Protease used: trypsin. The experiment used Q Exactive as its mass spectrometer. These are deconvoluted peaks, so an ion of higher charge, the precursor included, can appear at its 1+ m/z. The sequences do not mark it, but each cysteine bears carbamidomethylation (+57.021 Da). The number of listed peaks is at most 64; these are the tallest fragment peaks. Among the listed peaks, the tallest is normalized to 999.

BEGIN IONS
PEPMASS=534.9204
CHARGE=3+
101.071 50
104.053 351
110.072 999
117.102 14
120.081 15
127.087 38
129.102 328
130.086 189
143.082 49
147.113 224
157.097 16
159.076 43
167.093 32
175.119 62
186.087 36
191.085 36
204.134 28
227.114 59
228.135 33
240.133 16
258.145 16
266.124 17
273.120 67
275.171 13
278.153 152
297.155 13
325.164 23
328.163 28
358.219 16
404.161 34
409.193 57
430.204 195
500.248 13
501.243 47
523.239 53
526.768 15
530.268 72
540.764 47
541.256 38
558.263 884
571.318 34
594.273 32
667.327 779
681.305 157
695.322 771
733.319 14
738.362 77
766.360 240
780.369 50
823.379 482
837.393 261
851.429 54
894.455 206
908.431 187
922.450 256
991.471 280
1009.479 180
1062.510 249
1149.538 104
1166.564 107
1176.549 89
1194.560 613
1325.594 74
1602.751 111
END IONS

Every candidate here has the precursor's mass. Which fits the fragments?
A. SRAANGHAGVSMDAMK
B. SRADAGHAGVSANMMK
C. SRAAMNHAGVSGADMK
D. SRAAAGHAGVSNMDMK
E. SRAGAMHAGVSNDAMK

B

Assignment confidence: 0.99
Matched peaks: [(104.053, "M immonium"), (110.072, "H immonium"), (129.102, "y1-H2O"), (130.086, "y1-NH3"), (147.113, "y1"), (157.097, "internal GV"), (159.076, "internal SA"), (186.087, "internal AN"), (227.114, "b2-NH3"), (228.135, "internal AGV"), (240.133, "internal VSA-H2O"), (258.145, "internal VSA"), (266.124, "internal AGH"), (273.120, "internal SAN"), (278.153, "y2"), (404.161, "internal SANM"), (409.193, "y3"), (430.204, "b4"), (501.243, "b5"), (523.239, "y4"), (530.268, "a6"), (540.764, "b12^2"), (558.263, "b6"), (594.273, "y5"), (667.327, "a7"), (681.305, "y6"), (695.322, "b7"), (738.362, "a8"), (766.360, "b8"), (780.369, "y7"), (823.379, "b9"), (837.393, "y8"), (894.455, "a10"), (908.431, "y9"), (922.450, "b10"), (991.471, "b11-H2O"), (1009.479, "b11"), (1062.510, "b12-H2O"), (1166.564, "a13"), (1176.549, "b13-H2O"), (1194.560, "b13"), (1325.594, "b14"), (1602.751, "prec")]